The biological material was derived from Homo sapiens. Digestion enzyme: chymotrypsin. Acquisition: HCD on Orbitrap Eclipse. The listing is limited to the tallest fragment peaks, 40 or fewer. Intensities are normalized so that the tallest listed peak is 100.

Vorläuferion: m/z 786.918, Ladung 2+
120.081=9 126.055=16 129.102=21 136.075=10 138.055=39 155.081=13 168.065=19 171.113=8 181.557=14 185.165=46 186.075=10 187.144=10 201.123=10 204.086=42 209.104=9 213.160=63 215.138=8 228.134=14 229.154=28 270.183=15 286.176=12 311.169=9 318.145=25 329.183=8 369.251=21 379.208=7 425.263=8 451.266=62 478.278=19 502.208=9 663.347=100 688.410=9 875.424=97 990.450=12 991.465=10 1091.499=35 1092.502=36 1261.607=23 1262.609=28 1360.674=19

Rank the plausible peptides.
LVVGITDPDPDIRY (confidence 0.99)

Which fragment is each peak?
451.266 → y3
663.347 → y5
875.424 → y7
990.450 → y8
1091.499 → y9
1261.607 → y11
1360.674 → y12
213.160 → b2
369.251 → b4
185.165 → a2
171.113 → internal GI
187.144 → internal IT-28
215.138 → internal IT
270.183 → internal VGI
136.075 → Y immonium
1092.502 → y9 M+1
1262.609 → y11 M+1

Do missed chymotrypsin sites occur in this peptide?
Total missed: 1 (after L1).